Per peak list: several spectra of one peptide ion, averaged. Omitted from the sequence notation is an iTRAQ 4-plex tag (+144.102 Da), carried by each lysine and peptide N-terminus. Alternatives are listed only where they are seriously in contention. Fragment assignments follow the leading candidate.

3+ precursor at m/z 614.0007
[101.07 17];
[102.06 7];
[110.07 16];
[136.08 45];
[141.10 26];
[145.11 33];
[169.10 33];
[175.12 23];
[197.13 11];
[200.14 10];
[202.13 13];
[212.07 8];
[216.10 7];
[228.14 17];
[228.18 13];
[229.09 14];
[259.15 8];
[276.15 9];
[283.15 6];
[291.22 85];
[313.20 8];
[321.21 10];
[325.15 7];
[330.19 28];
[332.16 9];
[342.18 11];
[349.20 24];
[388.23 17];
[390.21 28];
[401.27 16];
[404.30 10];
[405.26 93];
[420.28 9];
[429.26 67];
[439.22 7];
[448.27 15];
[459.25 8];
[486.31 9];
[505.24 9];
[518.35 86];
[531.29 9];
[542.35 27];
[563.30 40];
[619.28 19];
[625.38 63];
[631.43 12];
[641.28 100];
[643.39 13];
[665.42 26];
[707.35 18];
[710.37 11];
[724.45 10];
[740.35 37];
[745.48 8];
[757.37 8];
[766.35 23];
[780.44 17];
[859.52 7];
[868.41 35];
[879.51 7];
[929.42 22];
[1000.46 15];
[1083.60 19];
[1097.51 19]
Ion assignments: 291.22 = y(1) +K, 405.26 = y(2) +N, 518.35 = y(3) +I, 631.43 = y(4) +I, 745.48 = y(5) +N, 859.52 = y(6) +N, 276.15 = b(1) +M, 439.22 = b(2) +Y, 641.28 = b(4) +SD, 740.35 = b(5) +V, 868.41 = b(6) +Q, 388.23 = y(2)-17, 342.18 = int(INN), 101.07 = immonium Q, 136.08 = immonium Y, 145.11 = whole tag
Proposed peptide: MYSDVQINNIINK [99%]
Modified residues: only the fixed ones | Calculated mass: 1838.9804 Da | Share of listed intensity explained: 42% | Backbone bonds with an ion: 11 of 12 | Residues the ladder does not order: S3-D4

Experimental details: Organism of origin: Plasmodium falciparum. The fragmentation method was HCD.